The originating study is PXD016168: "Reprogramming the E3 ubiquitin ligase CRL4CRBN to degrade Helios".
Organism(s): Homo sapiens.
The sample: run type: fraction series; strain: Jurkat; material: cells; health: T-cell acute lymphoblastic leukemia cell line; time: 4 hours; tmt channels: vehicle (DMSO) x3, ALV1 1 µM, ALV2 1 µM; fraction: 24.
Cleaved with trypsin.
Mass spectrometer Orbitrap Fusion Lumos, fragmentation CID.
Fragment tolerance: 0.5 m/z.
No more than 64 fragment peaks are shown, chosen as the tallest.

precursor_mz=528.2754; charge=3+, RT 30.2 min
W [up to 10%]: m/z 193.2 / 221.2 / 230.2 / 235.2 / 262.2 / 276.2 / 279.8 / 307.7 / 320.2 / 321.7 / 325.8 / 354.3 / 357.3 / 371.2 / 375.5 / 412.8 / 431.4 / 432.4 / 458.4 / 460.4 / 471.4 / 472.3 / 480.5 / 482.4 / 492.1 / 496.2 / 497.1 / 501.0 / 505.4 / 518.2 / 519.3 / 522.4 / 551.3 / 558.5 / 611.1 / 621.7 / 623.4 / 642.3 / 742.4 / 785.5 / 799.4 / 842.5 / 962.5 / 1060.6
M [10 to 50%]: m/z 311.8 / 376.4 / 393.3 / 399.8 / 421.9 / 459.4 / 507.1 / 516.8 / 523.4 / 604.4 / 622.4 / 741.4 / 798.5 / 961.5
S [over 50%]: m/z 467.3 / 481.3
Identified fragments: y2++ = 262.2 | y3++ = 311.8 | b3++ = 321.7 | b4++ = 371.2 | y1 = 376.4 | y4++ = 393.3 | b5++ = 399.8 | y5++ = 421.9 | y6++ = 471.4 | b6++ = 481.3 | y2-H2O = 505.4 | y2 = 523.4 | y7++ = 551.3 | b8++ or y3-H2O = 604.4 | y3 = 622.4 | y3 isotope = 623.4 | b3 = 642.3 | b4 = 741.4 | b4 isotope = 742.4 | y4 = 785.5 | b5 = 798.5 | b5 isotope = 799.4 | y5 = 842.5 | b6 = 961.5 | b6 isotope = 962.5 | b7 = 1060.6
Possible peptides: {"(tmt)-HDC(cam)VGYVM(ox)K(tmt)": 0.99}
Modifications: a TMT 6/10/11-plex tag on the N-terminus, carbamidomethylation on C3, oxidation on M8 and a TMT 6/10/11-plex tag on K9
Elemental formula: C63[13C]8H113N15[15N]2O19S2
Monoisotopic mass: 1581.8049 Da
Bonds covered: 7 of 8
From protein: Ubiquitin carboxyl-terminal hydrolase 11 (USP11, P51784)
Precursor neutral mass: 1581.804 Da
Residues the ladder does not order: H1-D2